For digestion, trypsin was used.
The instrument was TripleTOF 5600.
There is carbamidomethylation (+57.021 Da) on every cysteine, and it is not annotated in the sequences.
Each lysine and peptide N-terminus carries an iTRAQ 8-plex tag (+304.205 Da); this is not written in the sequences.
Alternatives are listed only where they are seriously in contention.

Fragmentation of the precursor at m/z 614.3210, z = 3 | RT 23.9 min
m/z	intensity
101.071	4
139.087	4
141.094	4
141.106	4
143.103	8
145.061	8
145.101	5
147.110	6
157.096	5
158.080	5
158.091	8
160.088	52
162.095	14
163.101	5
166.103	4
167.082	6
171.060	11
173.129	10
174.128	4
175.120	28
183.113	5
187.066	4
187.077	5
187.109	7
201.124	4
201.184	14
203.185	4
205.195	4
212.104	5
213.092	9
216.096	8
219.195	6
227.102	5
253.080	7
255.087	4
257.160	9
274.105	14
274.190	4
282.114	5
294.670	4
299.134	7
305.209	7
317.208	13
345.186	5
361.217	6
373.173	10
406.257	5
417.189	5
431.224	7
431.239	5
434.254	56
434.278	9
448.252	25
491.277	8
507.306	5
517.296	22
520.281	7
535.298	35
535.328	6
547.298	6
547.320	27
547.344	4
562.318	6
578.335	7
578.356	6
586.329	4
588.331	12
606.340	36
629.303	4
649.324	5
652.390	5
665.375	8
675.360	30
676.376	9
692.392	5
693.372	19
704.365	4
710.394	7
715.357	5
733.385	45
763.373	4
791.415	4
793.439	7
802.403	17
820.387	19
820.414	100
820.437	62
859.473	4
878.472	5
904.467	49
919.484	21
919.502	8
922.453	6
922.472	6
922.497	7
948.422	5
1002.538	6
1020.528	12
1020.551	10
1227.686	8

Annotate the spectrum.
immonium Q 101.071, int(SG) 145.061, y1-NH3 158.091, int(TV-CO) 173.129, y1 175.120, int(TV-H2O) 183.113, int(VS) 187.109, int(TV) 201.124, int(SQ) 216.096, y2-NH3 257.160, int(SGE) 274.105, y2 274.190, y3 361.217, int(VSGE) 373.173, a1 406.257, y4-NH3 431.224, b1 434.254, y4 448.252, a2 507.306, b2-H2O 517.296, b2 535.298, y5 547.320, a3 578.335, b3-H2O 588.331, b3 606.340, a4 665.375, b4-H2O 675.360, b4 693.372, y14^2+ 704.365, y7 733.385, y8-H2O 802.403, y8 820.414, b6-H2O 904.467, y9 919.484, b6 922.472, y10-H2O 1002.538, y10 1020.528

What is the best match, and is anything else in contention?
* ETASQTVSGEVSSVR (99%)